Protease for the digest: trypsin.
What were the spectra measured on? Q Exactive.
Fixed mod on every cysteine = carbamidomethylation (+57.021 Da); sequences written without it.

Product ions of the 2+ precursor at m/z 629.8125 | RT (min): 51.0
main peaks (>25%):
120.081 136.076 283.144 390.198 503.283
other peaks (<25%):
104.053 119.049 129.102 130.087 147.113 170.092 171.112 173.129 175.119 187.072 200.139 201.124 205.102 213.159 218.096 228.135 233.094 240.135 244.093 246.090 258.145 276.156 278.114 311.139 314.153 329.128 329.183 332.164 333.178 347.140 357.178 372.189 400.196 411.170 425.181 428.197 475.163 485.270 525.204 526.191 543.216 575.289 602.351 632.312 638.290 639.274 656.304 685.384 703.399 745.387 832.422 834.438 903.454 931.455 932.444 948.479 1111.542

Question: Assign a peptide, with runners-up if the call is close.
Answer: FYNMTVLGGEK
Confidence in the match: confident

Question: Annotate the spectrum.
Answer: 104.053 [imm(M)], 120.081 [imm(F)], 129.102 [y1-H2O+], 130.087 [y1-NH3+], 136.076 [imm(Y)], 147.113 [y1+], 171.112 [internal-LG], 173.129 [internal-TV-CO], 187.072 [internal-GE], 201.124 [internal-TV], 205.102 [internal-MT-CO], 213.159 [internal-VL], 218.096 [internal-NM-CO], 228.135 [internal-LGG], 233.094 [internal-MT], 244.093 [internal-GGE], 246.090 [internal-NM], 258.145 [y2-H2O+], 276.156 [y2+], 278.114 [internal-YN], 283.144 [a2+], 311.139 [b2+], 314.153 [internal-MTV-H2O], 329.128 [internal-NMT-H2O], 332.164 [internal-MTV], 333.178 [y3+], 347.140 [internal-NMT], 357.178 [internal-LGGE], 372.189 [y4-H2O+], 390.198 [y4+], 425.181 [b3+], 485.270 [y5-H2O+], 503.283 [y5+], 602.351 [y6+], 685.384 [y7-H2O+], 703.399 [y7+], 834.438 [y8+], 931.455 [y9-NH3+], 948.479 [y9+], 1111.542 [y10+]
Probably co-isolated: QADGGNIVNIASIGGTNGAR [z=3] - 175.119 [y1+], 543.216 [b6+], 575.289 [y6+], 632.312 [y7+], 656.304 [b7+], 832.422 [y9+]